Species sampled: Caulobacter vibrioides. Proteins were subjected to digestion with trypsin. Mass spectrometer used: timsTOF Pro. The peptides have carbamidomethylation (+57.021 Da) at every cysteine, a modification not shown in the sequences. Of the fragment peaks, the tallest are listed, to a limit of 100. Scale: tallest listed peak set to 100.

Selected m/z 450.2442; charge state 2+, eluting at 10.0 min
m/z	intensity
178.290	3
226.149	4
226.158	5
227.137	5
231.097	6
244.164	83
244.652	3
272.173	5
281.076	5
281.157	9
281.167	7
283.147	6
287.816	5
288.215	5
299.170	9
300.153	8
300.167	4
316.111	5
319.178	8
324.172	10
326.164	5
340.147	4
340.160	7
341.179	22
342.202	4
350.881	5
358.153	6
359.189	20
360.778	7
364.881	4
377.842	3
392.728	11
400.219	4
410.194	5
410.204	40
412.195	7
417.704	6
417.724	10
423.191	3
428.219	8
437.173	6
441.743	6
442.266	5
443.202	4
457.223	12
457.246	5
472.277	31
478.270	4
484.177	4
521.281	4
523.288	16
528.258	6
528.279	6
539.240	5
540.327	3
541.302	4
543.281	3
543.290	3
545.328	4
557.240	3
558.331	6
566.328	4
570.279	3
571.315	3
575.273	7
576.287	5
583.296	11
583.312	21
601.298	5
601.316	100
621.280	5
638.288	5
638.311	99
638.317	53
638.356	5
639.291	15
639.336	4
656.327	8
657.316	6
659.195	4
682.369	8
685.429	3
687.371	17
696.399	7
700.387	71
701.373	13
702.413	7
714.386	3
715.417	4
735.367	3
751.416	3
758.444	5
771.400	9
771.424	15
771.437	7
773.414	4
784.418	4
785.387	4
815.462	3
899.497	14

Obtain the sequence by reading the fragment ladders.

The precursor has m/z 450.2442 and charge 2+, which gives a neutral mass of 898.474 Da.

Stepping through the y ions from the C-terminus, beginning from water plus a proton (19.018):
y2 244.164: +225.146 = a gap that could be K + P
y3 359.189: +115.025 = D
y4 472.277: +113.088 = L/I
y5 601.316: +129.039 = E
y6 700.387: +99.071 = V
y7 771.424: +71.037 = A
Last y ion to MH+: 128.06 = Q

b ions read from the N-terminal end; the starting point is a proton (1.007):
b ion 299.170: +298.163 = a gap of unknown composition
b ion 428.219: +129.049 = E
b ion 541.302: +113.083 = L/I
b ion 656.327: +115.025 = D
Remainder from the last b ion to MH+ minus water: 225.14 = a gap that could be K + P

So far the sequence reads QAVELD[225.146], with masses in place of the unread parts. Mass does not tell L from I, so L stands for either.

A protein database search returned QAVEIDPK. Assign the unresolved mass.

225.146 Da is PK, whose residues add up to 225.148.
Whole peptide: calculated 898.476 Da, measured 898.474.

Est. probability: 99%
Fragment ions:
- 244.16: y2
- 359.19: y3
- 472.28: y4
- 601.32: y5
- 700.39: y6
- 771.42: y7
- 299.17: b3
- 428.22: b4
- 541.30: b5
- 656.33: b6
- 227.14: y2-NH3
- 341.18: y3-H2O
- 583.31: y5-H2O
- 682.37: y6-H2O
- 281.16: b3-H2O
- 410.20: b4-H2O
- 523.29: b5-H2O
- 638.32: b6-H2O
- 639.29: b6-NH3
- 735.37: b7-H2O
- 400.22: a4
- 300.15: internal AVE
- 342.20: internal VEI